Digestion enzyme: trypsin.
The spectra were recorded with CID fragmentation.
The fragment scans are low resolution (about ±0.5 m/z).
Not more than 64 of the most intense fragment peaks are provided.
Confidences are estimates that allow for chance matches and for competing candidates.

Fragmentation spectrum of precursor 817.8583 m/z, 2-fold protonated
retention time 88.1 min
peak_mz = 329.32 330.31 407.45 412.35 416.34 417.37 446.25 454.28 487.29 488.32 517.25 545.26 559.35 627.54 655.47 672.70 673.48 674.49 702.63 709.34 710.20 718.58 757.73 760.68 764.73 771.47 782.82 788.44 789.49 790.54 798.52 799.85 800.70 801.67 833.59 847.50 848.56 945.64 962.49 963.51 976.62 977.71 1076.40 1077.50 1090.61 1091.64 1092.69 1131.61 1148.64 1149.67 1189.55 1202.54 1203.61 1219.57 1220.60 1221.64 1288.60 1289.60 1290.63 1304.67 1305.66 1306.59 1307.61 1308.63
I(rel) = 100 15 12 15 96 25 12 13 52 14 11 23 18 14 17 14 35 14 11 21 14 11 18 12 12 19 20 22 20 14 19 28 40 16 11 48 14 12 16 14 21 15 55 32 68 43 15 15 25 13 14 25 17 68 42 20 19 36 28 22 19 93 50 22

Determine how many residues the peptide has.
14 residues long.

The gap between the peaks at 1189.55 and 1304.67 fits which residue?
The step is 115.12; aspartate (D) has residue mass 115.03 and matches it.

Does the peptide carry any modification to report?
Yes. On the peptide: carbamidomethylation on C2 and propionamide on C8.

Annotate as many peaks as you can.
y3	329.32
y4	416.34
y5	487.29
y6	673.48
y7	847.50
y8	976.62
y9	1090.61
y10	1189.55
y11	1304.67
b4	446.25
b5	545.26
b7	788.44
b8	962.49
b9	1148.64
b10	1219.57
b11	1306.59
y6-H2O	655.47
b7-NH3	771.47
b9-NH3	1131.61
b10-NH3	1202.54
b11-H2O	1288.60
b11-NH3	1289.60
a5	517.25
y4 M+1	417.37
y5 M+1	488.32
y6 M+1	674.49
y7 M+1	848.56
y8 M+1	977.71
y9 M+1	1091.64
b9 M+1	1149.67
b10-NH3 M+1	1203.61
b10 M+1	1220.60
b11-NH3 M+1	1290.63
y11 M+1	1305.66
b11 M+1	1307.61

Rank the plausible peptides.
GC[Carbamidomethyl]IDVNEC[Propionamide]WASPGR - very likely, 90%

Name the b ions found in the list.
b4, b5, b7, b8, b9, b10 and b11.